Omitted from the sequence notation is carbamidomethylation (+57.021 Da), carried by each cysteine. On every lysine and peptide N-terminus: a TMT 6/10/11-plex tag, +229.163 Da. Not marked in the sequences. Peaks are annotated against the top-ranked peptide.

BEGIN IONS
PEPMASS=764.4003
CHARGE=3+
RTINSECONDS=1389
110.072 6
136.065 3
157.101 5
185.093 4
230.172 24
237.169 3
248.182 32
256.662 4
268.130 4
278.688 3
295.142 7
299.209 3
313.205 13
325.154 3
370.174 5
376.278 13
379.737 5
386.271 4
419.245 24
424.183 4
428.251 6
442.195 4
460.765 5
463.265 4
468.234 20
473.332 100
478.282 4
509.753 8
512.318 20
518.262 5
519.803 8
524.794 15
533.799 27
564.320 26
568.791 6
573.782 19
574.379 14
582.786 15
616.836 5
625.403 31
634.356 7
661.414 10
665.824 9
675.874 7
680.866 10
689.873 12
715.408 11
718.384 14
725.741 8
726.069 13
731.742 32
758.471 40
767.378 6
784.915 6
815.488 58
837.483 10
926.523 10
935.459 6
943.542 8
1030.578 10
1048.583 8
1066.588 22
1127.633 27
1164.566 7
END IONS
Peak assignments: 376.278 is y1 +K | 473.332 is y2 +P | 237.169 is y2(2+) | 574.379 is y3 +T | 661.414 is y4 +S | 758.471 is y5 +P | 379.737 is y5(2+) | 815.488 is y6 +G | 943.542 is y7 +Q | 1030.578 is y8 +S | 1127.633 is y9 +P | 564.320 is y9(2+) | 784.915 is y13(2+) | 386.271 is b1 +R | 935.459 is b6 | 468.234 is b6(2+) | 1164.566 is b8 +TQ | 582.786 is b8(2+) | 767.378 is b12(2+) | 278.688 is y3-H2O(2+) | 926.523 is y7-NH3 | 463.265 is y7-H2O(2+) | 512.318 is b3-H3PO4 | 256.662 is b3-H3PO4(2+) | 625.403 is b4-H3PO4 | 313.205 is b4-H3PO4(2+) | 837.483 is b6-H3PO4 | 419.245 is b6-H3PO4(2+) | 509.753 is b7-H2O(2+) | 1066.588 is b8-H3PO4 | 533.799 is b8-H3PO4(2+) | 573.782 is b8-H2O(2+) | 665.824 is b10-H2O(2+) | 689.873 is b11-H3PO4(2+) | 718.384 is b12-H3PO4(2+) | 731.742 is p-H3PO4(3+) | 185.093 is int(PS) | 370.174 is int(PSQG) | 442.195 is int(PDTQ) | 230.172 is tag ion
Possible identities:
1. RGS(ph)LPDTQPSQGPSTPK | 99%
Modified residues: phosphorylation on S3
Chemical formula: C89[13C]8H162N25[15N]2O34P
Calculated mass: 2290.1724 Da
Error: +2.9 ppm
Bond coverage: 12 of 16
Source protein: Kinesin-like protein KIF18B (KIF18B, Q86Y91)
Species: Homo sapiens
Measured neutral mass: 2290.179 Da

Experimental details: The sample originates from Homo sapiens. Protease for the digest: trypsin. Instrument = Q Exactive.